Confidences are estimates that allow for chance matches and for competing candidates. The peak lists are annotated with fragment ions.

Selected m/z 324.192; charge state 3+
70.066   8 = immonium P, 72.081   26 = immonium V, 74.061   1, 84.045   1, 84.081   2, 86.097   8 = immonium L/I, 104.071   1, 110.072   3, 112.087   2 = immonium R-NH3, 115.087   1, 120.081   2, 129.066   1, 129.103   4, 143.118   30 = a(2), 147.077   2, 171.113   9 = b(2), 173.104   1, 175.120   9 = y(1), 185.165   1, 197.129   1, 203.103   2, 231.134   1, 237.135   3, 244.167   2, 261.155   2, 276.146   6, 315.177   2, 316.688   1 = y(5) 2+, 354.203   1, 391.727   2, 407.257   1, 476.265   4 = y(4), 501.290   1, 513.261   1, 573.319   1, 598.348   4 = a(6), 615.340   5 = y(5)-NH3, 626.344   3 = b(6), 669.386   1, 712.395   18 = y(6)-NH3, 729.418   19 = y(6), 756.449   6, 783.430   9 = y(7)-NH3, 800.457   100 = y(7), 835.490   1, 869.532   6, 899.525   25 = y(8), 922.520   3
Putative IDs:
* AVAPRMGLR [confident]
Modified residues: none
Elemental formula: C41H75N15O10S
Intensity explained: 81%
Backbone bonds with an ion: 7 of 8
Source protein: Chromatin target of PRMT1 protein (CHTOP, Q9Y3Y2)
Neutral mass: 969.554 Da
Stretches of unproven order: G7-L8

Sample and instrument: In terms of species, the sample is from Homo sapiens. Conditions of this sample: extract: MHC class I immunoprecipitated peptides. No protease digestion was performed before the peptides were measured. Acquired on orbitrap.